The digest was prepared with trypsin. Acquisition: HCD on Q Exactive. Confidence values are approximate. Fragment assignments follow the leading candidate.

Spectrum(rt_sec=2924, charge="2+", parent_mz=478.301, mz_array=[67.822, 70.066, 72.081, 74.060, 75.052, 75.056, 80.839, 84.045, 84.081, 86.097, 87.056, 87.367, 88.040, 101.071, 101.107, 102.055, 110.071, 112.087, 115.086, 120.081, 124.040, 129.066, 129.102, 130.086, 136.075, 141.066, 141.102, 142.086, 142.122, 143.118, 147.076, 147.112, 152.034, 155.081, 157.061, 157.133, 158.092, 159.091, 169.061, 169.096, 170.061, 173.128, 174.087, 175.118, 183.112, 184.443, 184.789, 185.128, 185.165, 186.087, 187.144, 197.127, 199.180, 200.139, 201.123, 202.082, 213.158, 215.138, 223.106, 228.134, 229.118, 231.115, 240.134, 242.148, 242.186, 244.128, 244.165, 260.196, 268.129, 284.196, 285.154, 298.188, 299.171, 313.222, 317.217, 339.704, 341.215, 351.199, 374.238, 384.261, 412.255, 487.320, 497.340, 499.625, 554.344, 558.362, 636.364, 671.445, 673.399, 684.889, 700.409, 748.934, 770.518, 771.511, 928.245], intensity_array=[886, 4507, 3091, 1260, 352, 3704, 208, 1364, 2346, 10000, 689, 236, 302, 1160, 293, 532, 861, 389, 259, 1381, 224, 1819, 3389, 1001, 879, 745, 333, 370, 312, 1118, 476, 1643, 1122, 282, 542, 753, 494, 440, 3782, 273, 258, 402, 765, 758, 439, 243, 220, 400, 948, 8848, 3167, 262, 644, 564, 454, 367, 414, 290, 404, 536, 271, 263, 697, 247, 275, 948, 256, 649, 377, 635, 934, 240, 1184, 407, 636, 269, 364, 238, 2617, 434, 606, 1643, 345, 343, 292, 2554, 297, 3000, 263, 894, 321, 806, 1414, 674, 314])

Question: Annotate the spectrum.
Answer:
147.11,y1
260.20,y2
317.22,y3
374.24,y4
487.32,y5
244.17,y5(2+)
558.36,y6
671.45,y7
770.52,y8
186.09,b2
285.15,b3
129.10,y1-18
130.09,y1-17
242.19,y2-18
169.06,b2-17
268.13,b3-17
158.09,a2
157.13,internal-LA-28
185.13,internal-LA
185.17,internal-VL-28
200.14,internal-QV-28
213.16,internal-VL
228.13,internal-QV
242.15,internal-AIG
284.20,internal-VLA
299.17,internal-AIGG
341.22,internal-QVL
412.26,internal-QVLA
72.08,immonium V
84.05,immonium Q-17
84.08,immonium K-17
86.10,immonium L/I
101.07,immonium Q
101.11,immonium K

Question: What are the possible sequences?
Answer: GQVLAIGGLK
Match probability: 99%
Alternative assignments: none in contention

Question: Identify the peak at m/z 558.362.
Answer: Peak at m/z 558.362, assigned y6: the last 6 residues (AIGGLK), charge 1+.

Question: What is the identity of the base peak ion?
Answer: Ion immonium L/I is the peak at m/z 86.097: the immonium ion of leucine or isoleucine.